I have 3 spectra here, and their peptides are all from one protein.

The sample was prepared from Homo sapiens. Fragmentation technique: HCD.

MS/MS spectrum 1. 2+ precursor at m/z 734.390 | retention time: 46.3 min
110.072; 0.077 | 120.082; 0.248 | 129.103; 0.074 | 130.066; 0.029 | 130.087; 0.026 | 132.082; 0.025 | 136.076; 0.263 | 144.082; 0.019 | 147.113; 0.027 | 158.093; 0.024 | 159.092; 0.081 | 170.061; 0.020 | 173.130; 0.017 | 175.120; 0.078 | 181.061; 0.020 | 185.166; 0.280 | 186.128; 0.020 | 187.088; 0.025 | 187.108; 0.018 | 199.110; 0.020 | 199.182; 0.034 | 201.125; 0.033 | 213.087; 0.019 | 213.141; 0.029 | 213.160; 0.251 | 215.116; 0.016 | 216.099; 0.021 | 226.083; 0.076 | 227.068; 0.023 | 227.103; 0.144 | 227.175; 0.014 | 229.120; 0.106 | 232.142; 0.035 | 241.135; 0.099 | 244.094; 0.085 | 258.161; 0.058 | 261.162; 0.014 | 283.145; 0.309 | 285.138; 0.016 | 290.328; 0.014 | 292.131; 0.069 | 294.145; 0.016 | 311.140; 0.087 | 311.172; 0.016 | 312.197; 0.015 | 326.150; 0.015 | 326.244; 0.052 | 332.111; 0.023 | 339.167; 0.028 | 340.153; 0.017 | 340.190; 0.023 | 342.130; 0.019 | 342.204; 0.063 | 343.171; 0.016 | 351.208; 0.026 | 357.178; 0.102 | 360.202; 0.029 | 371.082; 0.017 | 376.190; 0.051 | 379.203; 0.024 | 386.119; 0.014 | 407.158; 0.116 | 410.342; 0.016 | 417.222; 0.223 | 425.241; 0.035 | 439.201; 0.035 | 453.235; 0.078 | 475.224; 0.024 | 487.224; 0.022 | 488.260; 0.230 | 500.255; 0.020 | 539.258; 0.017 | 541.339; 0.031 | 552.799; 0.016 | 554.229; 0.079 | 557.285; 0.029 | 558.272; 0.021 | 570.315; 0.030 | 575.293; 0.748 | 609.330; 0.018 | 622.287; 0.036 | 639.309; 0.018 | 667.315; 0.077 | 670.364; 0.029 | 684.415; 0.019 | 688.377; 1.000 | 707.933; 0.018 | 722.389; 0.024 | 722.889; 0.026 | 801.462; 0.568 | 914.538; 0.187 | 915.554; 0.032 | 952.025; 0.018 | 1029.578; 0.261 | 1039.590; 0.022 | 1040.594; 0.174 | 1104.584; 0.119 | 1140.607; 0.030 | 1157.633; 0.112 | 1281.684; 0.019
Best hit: FYQDLILSAGQGR - fairly high
Peak labels:
imm(F) 120.08
imm(Y) 136.08
y(1)-NH3 158.09
int. LS-CO 173.13
y(1) 175.12
int. LI-CO 199.18
int. LS 201.13
y(2)-NH3 215.12
int. SAG 216.10
int. LI 227.18
int. DL 229.12
y(2) 232.14
int. QD 244.09
a(2) 283.15
int. YQ 292.13
b(2) 311.14
int. DLI 342.20
y(3)-NH3 343.17
int. QDL 357.18
y(3) 360.20
int. YQD 407.16
y(4) 417.22
b(3) 439.20
y(5) 488.26
b(4) 554.23
y(6)-H2O 557.29
y(6)-NH3 558.27
y(11)-H2O++ 570.32
y(6) 575.29
b(5) 667.32
y(7)-H2O 670.36
y(7) 688.38
y(8) 801.46
y(9) 914.54
y(10) 1029.58
y(11)-NH3 1140.61
y(11) 1157.63

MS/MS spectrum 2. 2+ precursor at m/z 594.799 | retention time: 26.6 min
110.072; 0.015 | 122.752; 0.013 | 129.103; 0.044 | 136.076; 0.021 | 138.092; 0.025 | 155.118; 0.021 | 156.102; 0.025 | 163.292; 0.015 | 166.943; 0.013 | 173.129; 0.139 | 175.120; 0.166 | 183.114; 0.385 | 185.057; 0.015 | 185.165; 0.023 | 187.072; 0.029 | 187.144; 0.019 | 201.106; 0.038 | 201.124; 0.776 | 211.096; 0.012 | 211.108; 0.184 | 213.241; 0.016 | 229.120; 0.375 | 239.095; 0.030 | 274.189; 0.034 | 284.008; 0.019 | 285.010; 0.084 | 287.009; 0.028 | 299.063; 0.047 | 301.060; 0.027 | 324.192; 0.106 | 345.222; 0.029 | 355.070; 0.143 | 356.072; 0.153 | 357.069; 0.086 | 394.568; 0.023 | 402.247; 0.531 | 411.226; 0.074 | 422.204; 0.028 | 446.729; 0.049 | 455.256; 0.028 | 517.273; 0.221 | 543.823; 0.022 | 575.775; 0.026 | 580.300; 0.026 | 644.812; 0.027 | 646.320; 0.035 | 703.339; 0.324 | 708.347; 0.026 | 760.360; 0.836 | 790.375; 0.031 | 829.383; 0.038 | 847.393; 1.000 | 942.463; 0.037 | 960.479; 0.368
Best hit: EVLSGGEDGAVR - high
Peak labels:
y(1) 175.12
int. GE 187.07
a(2) 201.12
b(2)-H2O 211.11
b(2) 229.12
y(2) 274.19
b(3)-H2O 324.19
y(3) 345.22
y(4) 402.25
b(4)-H2O 411.23
y(5) 517.27
y(6) 646.32
y(7) 703.34
y(8) 760.36
y(9)-H2O 829.38
y(9) 847.39
y(10)-H2O 942.46
y(10) 960.48

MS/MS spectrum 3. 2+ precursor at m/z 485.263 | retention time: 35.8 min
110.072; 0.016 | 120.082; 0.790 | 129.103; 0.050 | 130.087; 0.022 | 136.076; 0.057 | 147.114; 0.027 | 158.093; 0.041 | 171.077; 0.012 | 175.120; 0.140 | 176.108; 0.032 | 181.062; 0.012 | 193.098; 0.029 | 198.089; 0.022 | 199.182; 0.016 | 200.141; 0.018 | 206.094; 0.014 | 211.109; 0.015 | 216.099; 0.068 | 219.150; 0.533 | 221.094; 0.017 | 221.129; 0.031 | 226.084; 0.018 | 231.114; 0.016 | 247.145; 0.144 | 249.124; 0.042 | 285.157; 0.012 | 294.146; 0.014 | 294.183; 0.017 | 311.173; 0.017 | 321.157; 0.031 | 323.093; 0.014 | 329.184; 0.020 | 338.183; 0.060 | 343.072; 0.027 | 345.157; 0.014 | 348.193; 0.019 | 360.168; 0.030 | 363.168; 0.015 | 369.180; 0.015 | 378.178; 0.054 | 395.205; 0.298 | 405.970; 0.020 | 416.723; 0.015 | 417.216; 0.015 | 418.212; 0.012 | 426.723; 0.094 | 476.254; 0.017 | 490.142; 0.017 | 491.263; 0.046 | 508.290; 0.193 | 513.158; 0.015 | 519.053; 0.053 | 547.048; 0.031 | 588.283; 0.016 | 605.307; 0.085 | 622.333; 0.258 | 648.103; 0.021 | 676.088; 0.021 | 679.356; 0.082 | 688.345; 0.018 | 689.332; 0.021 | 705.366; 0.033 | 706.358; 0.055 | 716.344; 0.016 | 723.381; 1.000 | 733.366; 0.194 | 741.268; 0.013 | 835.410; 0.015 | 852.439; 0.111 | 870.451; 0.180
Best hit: VFTNLGYR - high
Peak labels:
imm(F) 120.08
imm(Y) 136.08
y(1)-NH3 158.09
y(1) 175.12
int. GY-CO 193.10
int. TN-H2O 198.09
int. TN 216.10
a(2) 219.15
int. GY 221.09
int. FT-CO 221.13
int. FT-H2O 231.11
b(2) 247.15
int. FT 249.12
int. NLG 285.16
int. TNL-H2O 311.17
y(2)-NH3 321.16
int. TNL 329.18
y(2) 338.18
int. FTN-H2O 345.16
b(3) 348.19
int. FTN 363.17
y(3)-NH3 378.18
y(3) 395.21
y(7)-H2O++ 426.72
p-H2O++ 476.25
y(4)-NH3 491.26
y(4) 508.29
y(5)-NH3 605.31
y(5) 622.33
y(6)-H2O 705.37
y(6)-NH3 706.36
y(6) 723.38
y(7)-H2O 852.44
y(7) 870.45

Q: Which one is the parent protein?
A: THO complex subunit 6 (THOC6, Q86W42).

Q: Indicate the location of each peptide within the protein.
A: EVLSGGEDGAVR (182-193), FYQDLILSAGQGR (266-278), VFTNLGYR (328-335).

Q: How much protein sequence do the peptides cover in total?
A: The coverage comes to 33 of 341 residues, or 10%.